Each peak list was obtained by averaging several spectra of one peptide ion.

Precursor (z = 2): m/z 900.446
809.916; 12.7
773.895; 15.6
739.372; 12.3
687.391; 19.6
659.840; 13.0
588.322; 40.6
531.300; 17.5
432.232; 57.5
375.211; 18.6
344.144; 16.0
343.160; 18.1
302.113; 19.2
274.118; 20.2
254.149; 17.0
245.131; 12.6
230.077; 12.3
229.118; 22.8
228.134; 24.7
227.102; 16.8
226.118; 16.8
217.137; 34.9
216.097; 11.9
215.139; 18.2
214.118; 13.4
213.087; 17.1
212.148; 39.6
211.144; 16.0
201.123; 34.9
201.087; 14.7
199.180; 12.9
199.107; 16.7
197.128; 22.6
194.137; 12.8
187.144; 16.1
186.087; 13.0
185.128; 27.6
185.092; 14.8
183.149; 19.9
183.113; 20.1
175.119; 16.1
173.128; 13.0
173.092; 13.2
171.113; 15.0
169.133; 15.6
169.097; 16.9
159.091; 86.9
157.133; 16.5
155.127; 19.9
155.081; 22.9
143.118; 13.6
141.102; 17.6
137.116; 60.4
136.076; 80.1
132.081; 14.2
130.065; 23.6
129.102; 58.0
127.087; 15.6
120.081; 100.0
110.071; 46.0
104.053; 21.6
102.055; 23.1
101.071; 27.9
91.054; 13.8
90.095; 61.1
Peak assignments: 159.09 W immonium; 136.08 Y immonium; 201.12 a2; 229.12 b2; 344.14 b3
Plausible peptides:
* IN[+0.9840]DWASIYGVVGVGYGK[+0.9840] (60%)

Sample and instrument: The material is from Escherichia coli. Fragmentation by HCD.